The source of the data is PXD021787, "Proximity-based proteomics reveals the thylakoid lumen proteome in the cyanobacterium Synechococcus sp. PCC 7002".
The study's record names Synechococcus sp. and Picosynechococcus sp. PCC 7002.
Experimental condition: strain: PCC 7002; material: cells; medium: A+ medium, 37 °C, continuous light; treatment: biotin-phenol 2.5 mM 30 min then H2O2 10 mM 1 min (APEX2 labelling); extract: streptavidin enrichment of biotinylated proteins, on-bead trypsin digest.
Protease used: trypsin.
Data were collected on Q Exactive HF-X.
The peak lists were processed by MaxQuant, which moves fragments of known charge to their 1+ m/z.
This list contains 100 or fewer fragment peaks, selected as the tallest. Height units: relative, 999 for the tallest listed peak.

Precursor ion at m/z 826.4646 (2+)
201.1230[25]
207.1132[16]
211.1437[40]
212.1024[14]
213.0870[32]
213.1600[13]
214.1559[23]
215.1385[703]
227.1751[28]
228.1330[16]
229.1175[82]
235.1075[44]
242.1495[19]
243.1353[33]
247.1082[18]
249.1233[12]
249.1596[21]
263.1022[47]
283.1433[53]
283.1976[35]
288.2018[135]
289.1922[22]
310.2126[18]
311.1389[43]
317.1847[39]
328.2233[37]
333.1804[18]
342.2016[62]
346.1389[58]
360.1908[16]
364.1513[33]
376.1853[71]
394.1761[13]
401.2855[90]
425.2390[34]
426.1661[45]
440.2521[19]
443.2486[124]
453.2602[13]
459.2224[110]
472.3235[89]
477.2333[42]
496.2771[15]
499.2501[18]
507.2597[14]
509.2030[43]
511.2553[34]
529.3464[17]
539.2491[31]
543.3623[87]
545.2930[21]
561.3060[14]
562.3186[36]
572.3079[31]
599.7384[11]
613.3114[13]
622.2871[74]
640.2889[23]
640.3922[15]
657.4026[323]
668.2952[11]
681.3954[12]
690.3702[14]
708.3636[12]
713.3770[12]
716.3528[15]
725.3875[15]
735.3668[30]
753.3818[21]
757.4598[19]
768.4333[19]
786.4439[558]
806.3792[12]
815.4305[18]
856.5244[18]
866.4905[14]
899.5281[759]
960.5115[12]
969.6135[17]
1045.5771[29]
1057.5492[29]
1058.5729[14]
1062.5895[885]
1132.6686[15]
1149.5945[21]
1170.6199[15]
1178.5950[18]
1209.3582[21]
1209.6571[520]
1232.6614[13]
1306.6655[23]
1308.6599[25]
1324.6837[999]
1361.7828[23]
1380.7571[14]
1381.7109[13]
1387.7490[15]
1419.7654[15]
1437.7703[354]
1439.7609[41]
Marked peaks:
* 201.1230 = internal-ID-28
* 215.1385 = b2
* 227.1751 = internal-LI
* 229.1175 = internal-ID
* 235.1075 = internal-DF-28
* 243.1353 = internal-LE
* 263.1022 = internal-DF
* 283.1433 = internal-FY-28
* 288.2018 = y2
* 310.2126 = b3-18
* 311.1389 = internal-FY
* 328.2233 = b3
* 342.2016 = internal-LID
* 376.1853 = internal-IDF
* 401.2855 = y3
* 425.2390 = b4-18
* 426.1661 = internal-DFY
* 443.2486 = b4
* 472.3235 = y4
* 539.2491 = internal-IDFY
* 543.3623 = y5
* 572.3079 = b5-18
* 657.4026 = y6
* 725.3875 = a6
* 735.3668 = b6-18
* 753.3818 = b6
* 768.4333 = y7-18
* 786.4439 = y7
* 899.5281 = y8
* 1062.5895 = y9
* 1209.6571 = y10
* 1306.6655 = y11-18
* 1324.6837 = y11
* 1419.7654 = y12-18
* 1437.7703 = y12
Candidate sequences:
  TLIDFYLENAAIIR: good
Modified residues: none | Formula: C77H122N18O22 | Precursor mass error: +10.0 ppm | Bond coverage: 11 of 13 | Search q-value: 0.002 | Measured neutral mass: 1650.915 Da | Order taken from the database: T1-L2, I13-R14